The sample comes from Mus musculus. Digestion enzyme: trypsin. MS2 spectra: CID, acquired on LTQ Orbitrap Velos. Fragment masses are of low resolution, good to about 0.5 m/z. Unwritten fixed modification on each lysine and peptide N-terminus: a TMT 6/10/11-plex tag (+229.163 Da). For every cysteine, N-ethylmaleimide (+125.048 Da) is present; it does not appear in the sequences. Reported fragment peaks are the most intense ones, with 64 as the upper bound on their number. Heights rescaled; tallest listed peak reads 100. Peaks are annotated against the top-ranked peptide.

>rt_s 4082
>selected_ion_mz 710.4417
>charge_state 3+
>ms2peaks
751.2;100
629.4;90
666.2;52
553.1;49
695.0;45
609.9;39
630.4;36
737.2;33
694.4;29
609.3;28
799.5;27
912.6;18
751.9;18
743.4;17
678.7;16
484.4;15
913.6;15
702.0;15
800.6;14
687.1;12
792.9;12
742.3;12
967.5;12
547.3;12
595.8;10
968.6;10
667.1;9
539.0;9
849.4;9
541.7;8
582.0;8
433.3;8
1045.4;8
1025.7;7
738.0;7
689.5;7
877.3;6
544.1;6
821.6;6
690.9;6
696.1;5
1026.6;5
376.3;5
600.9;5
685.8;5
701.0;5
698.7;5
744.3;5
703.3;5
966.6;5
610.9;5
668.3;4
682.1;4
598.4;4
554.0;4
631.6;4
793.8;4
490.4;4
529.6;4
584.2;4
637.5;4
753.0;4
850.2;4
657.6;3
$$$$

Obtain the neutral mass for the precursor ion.
First m/z − 1.00728, then × 3: 2128.303 Da.

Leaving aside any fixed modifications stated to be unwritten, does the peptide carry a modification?
The answer is no.

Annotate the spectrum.
376.3: y1, 433.3: y2, 484.4: b7++, 553.1: b8++, 582.0: y9++, 609.3: b9++, 629.4: y4, 630.4: y4 iso1, 666.2: b10++, 694.4: b11++, 751.2: b12++, 799.5: y6, 800.6: y6 iso1, 849.4: b14++, 912.6: y7, 967.5: b7, 1025.7: y8, 1026.6: y8 iso1

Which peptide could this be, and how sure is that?
FALPTAHHILGLPVGK
Reliability: high, 99%
Other possibilities: none in contention

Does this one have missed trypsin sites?
Count: 0.

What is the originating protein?
NADH-cytochrome b5 reductase 1 (Cyb5r1, Q9DB73), residues 66 to 81.